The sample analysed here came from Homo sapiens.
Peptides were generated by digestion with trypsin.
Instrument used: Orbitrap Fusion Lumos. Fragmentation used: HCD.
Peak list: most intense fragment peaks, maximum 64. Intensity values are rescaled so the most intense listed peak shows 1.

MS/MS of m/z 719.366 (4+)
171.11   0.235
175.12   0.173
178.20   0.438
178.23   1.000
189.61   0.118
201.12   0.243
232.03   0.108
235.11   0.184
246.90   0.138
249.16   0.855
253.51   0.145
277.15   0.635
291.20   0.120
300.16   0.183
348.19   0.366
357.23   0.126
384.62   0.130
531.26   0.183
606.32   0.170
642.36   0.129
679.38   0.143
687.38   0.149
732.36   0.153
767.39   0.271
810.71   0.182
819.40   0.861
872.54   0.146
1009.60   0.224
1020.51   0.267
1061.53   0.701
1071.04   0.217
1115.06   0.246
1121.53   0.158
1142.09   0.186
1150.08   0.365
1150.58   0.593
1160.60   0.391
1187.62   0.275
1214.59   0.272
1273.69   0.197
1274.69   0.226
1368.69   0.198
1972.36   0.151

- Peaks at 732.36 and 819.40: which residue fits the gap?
  Measured gap 87.04 versus residue mass 87.03: a match to serine (S).

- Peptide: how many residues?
  25 residues in total.

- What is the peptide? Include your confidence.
  IYAVEASTMAQHAEVLVK[+114.0429]SNNLTDR
Confidence: 99%

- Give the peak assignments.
  175.12: y1 | 732.36: y6 | 819.40: y7 | 1061.53: y8 | 531.26: y8++ | 1160.60: y9 | 1273.69: y10 | 1020.51: y17++ | 1071.04: y18++ | 1150.08: y20++ | 1214.59: y21++ | 277.15: b2 | 348.19: b3 | 249.16: a2 | 171.11: internal AV | 235.11: internal YA | 300.16: internal AVE | 1150.58: y20++ isotope | 1274.69: y10 isotope

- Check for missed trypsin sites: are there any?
  Count: 0.

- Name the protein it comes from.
  Histone-arginine methyltransferase CARM1 (CARM1, Q86X55), residues 210 to 234.